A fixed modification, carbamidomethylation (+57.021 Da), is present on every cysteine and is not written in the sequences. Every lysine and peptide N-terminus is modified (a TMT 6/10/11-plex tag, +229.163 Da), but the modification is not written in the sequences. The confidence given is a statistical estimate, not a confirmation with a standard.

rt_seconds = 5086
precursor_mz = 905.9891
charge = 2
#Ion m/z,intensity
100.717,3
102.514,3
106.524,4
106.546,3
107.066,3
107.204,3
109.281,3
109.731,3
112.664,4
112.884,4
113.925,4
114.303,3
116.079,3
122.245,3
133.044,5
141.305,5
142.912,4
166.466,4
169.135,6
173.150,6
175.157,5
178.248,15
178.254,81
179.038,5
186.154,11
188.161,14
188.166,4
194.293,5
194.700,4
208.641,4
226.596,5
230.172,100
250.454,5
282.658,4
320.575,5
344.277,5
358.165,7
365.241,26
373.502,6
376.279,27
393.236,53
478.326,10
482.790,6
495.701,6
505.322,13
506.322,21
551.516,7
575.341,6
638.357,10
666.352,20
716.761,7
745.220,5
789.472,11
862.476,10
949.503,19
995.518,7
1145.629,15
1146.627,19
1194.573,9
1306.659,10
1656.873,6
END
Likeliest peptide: YLCPVCGNIEK
Reliability: 99%
Modified residues: only the fixed ones; Chemical formula: C74[13C]8H133N17[15N]2O22S2; Calculated monoisotopic mass: 1809.9523 Da; Mass error: +6.3 ppm; Share of listed intensity explained: 54%; Bond coverage: 7 of 10; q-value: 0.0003; Taxon: Desulfitobacterium hafniense; Precursor neutral mass: 1809.964 Da
Ions assigned:
230.172  whole tag
393.236  b1
376.279  y1
365.241  a1
506.322  b2
666.352  b3
1146.627  y8 iso1
949.503  y6
1145.629  y8
505.322  y2
789.472  y5
478.326  a2
862.476  b5
638.357  a3
1306.659  b9
133.044  imm. C(cam)

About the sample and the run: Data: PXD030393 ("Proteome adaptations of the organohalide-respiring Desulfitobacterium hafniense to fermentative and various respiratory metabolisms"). The biological material was derived from Desulfitobacterium hafniense DCB-2. Proteins were cut into peptides with trypsin. Setup: Orbitrap Fusion Lumos, HCD.